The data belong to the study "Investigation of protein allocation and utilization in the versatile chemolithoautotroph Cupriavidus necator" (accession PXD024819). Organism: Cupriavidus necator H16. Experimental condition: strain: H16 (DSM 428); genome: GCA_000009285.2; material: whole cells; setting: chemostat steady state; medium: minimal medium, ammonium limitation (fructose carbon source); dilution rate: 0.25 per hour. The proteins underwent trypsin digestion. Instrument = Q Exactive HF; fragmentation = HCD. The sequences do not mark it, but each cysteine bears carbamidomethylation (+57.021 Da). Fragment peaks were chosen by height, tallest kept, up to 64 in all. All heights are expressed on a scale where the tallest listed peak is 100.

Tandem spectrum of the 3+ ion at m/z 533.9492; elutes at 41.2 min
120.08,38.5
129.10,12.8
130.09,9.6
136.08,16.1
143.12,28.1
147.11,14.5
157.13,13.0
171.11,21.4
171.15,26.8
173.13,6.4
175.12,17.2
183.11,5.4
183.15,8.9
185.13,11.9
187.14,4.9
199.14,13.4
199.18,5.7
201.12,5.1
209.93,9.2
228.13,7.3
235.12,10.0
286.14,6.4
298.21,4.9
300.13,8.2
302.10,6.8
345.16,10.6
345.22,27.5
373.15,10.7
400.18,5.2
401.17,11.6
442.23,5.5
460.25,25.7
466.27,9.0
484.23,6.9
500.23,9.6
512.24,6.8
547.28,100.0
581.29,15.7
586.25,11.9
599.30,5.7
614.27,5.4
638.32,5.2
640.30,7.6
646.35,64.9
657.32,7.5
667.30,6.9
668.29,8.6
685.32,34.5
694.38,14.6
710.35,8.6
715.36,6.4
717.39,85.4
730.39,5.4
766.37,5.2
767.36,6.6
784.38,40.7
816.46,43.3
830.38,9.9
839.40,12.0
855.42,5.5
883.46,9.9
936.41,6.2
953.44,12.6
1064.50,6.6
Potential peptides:
  VVGQDDAVVAVSDAVR	high, 99%
PTMs: none
Intensity explained: 61%
Backbone bonds with an ion: 10 of 15
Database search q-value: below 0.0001
Source protein: ATP-dependent Clp protease ATP-binding subunit (clpC2, Q0K1F3)
Position in protein: 597-612
Taxon: Cupriavidus necator
Precursor neutral mass: 1598.826 Da
Residues whose order the peaks leave open: G3-D6, A14-V15
Ion assignments: [(547.28, "y5"), (717.39, "y7"), (646.35, "y6"), (816.46, "y8"), (784.38, "b8"), (685.32, "b7"), (143.12, "int. AV-CO"), (345.22, "y3"), (171.15, "a2"), (460.25, "y4"), (171.11, "int. AV"), (175.12, "y1"), (199.14, "b2"), (401.17, "int. DDAV"), (883.46, "b9"), (668.29, "b7-NH3"), (657.32, "a7"), (667.30, "b7-H2O"), (302.10, "int. DDA"), (767.36, "b8-NH3"), (286.14, "int. DAV"), (614.27, "b6"), (766.37, "b8-H2O"), (400.18, "int. VGQD")]